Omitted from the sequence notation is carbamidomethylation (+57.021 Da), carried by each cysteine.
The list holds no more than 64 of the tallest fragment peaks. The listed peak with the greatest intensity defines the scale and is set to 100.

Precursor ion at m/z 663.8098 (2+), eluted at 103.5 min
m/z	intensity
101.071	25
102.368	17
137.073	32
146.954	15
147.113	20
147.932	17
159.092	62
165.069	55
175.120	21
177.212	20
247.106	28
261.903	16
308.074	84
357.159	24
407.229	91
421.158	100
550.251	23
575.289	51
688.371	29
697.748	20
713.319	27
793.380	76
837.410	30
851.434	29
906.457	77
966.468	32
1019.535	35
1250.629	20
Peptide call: M[+15.9949]CILGEEAPYK (prob. 99%)
Modifications: oxidation on M1
Chemical formula: C57H91N13O19S2
Monoisotopic mass: 1325.5996 Da
Mass error: +4.1 ppm
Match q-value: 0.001
Residues whose order the peaks leave open: M1-C2, G5-A8, P9-Y10
Matched peaks:
101.071	25	unknown
102.368	17	unknown
137.073	32	unknown
146.954	15	unknown
147.113	20	y1
147.932	17	unknown
159.092	62	unknown
165.069	55	unknown
175.120	21	unknown
177.212	20	unknown
247.106	28	unknown
261.903	16	unknown
308.074	84	b2
357.159	24	b3-CH4SO
407.229	91	y3
421.158	100	b3
550.251	23	unknown
575.289	51	unknown
688.371	29	unknown
697.748	20	unknown
713.319	27	unknown
793.380	76	y7
837.410	30	unknown
851.434	29	unknown
906.457	77	y8
966.468	32	unknown
1019.535	35	y9
1250.629	20	unknown

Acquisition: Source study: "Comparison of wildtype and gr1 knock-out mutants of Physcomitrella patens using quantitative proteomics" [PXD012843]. Sample: Physcomitrium patens. The study asks how loss of the plastid/mitochondrial glutathione reductase GR1 affects the moss proteome and redox balance. Wild-type background (redox sensor line) and gr1 knockout protonema were metabolically labelled with 15N and mixed, under low light or after 1 h of high light, with one label swap per light condition. Proteolytic enzyme: trypsin. Instrument: Q Exactive; fragmentation: HCD.